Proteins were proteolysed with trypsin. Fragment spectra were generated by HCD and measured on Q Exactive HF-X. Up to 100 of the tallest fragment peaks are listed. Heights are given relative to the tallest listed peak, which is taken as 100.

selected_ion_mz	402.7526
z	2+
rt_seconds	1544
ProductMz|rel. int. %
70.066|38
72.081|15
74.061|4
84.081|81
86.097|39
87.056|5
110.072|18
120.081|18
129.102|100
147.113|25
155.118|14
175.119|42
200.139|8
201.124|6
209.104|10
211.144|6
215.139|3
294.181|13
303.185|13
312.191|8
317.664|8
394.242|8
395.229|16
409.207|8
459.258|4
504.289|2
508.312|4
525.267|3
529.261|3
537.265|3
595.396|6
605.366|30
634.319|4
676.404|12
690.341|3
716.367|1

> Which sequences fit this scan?
KAPITFK (confidence 0.99)

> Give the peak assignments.
mz,ion
147.113,y1
294.181,y2
395.229,y3
508.312,y4
605.366,y5
303.185,y5++
676.404,y6
200.139,b2
129.102,y1-H2O
394.242,prec-NH3++
312.191,int. PIT
459.258,int. PITF
70.066,imm. P
74.061,imm. T
84.081,imm. K-NH3
86.097,imm. L/I
120.081,imm. F

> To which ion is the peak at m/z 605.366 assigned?
The ion y5 gives the peak at m/z 605.366; it corresponds to the last 5 residues (PITFK), charge 1+.

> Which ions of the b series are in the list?
b2.

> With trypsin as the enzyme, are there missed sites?
1 missed, following K1.

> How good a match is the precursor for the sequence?
Calculation gives m/z 402.7525, hence an error of +0.2 ppm.